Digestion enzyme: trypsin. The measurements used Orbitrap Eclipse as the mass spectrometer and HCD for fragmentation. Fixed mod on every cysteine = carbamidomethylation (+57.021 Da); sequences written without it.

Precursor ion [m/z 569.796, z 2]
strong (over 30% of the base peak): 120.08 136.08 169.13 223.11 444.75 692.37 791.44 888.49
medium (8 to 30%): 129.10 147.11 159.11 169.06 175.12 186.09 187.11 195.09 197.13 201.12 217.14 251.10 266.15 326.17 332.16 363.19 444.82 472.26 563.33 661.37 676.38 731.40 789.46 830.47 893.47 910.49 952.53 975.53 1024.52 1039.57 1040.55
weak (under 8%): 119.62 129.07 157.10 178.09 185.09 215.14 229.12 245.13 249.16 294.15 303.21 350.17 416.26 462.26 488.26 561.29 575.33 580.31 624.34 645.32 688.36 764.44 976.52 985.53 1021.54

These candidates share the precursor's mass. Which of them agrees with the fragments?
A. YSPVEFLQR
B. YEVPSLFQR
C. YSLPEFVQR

Choose A, YSPVEFLQR.

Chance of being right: 99%
Identified fragments: 444.75 (y7^2); 692.37 (y5); 136.08 (imm(Y)); 888.49 (y7); 169.13 (internal PV-28); 791.44 (y6); 223.11 (a2); 120.08 (imm(F)); 563.33 (y4); 197.13 (internal PV); 251.10 (b2); 175.12 (y1); 201.12 (internal VE-28); 975.53 (y8); 326.17 (internal PVE); 416.26 (y3); 488.26 (y8^2); 229.12 (internal VE); 185.09 (internal SP); 157.10 (internal SP-28); 561.29 (parent-17^2)
Probably co-isolated: VSYLTLVTDK, charge 2, m/z 569.82; its peaks: 147.11 (y1); 187.11 (b2); 350.17 (b3); 363.19 (y3); 462.26 (y4); 676.38 (y6); 952.53 (y8); 1039.57 (y9)